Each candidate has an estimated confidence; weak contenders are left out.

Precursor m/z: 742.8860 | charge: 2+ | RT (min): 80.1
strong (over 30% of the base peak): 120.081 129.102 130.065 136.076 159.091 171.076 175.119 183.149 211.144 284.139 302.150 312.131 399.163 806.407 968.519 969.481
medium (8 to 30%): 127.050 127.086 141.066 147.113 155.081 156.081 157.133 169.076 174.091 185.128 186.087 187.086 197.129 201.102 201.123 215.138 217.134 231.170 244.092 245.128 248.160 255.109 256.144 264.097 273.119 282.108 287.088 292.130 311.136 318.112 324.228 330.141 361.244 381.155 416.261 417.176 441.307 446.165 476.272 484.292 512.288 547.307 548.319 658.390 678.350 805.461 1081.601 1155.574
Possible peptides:
1. ANSMLYFLEGLAR, 90%
Modified residues: none; Elemental formula: C67H105N17O19S; Error: +5.5 ppm; Share of listed intensity explained: 21%; Backbone bonds with an ion: 8 of 12; Taxon: Treponema denticola; Precursor neutral mass: 1483.757 Da
Ion assignments: 175.12 = y1+, 416.26 = y4+, 658.39 = y6+, 805.46 = y7+, 968.52 = y8+, 1081.60 = y9+, 186.09 = b2+, 273.12 = b3+, 255.11 = b3-H2O+, 120.08 = Imm-F, 136.08 = Imm-Y

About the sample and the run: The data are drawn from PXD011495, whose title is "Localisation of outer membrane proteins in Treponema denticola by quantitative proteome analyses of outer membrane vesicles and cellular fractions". Source organism: Treponema denticola ATCC 35405. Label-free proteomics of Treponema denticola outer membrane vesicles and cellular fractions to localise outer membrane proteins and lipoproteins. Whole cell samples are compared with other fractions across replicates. Sample details: strain: ATCC 35405. Cleavage enzyme: trypsin. Mass spectrometer: Q Exactive.